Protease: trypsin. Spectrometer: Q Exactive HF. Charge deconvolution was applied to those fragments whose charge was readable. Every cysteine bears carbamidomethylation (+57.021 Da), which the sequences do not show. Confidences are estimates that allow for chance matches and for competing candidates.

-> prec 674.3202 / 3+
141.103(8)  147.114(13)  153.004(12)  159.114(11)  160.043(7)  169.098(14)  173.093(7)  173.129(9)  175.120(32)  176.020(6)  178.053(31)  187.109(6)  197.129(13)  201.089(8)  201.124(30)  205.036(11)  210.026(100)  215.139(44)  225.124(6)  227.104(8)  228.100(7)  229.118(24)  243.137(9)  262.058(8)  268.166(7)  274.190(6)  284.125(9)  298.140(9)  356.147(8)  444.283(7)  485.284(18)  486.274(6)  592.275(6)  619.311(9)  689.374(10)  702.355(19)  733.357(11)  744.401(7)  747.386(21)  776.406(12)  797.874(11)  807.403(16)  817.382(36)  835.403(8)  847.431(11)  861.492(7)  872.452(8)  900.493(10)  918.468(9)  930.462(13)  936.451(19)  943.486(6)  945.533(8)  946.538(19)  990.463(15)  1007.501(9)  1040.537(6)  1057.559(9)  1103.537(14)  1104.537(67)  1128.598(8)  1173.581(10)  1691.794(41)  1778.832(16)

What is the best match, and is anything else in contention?
ELSPEEYDKIDGNEINR
Confidence: 0.99
Could also be: nothing close

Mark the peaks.
175.12 y1; 215.14 a2; 225.12 b2-H2O; 243.14 b2; 356.15 internal PEE; 702.36 y6; 733.36 y12^2+; 797.87 y13^2+; 817.38 y7; 930.46 y8; 1040.54 y9-H2O; 1173.58 y10; 1691.79 y14; 1778.83 y15

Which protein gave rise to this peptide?
Intermembrane lipid transfer protein VPS13 (VPS13, Q07878, Saccharomyces cerevisiae), residues 737 to 753.

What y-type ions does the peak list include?
y1, y6, y7, y8, y10, y12, y13, y14 and y15.

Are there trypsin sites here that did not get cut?
1, after K9.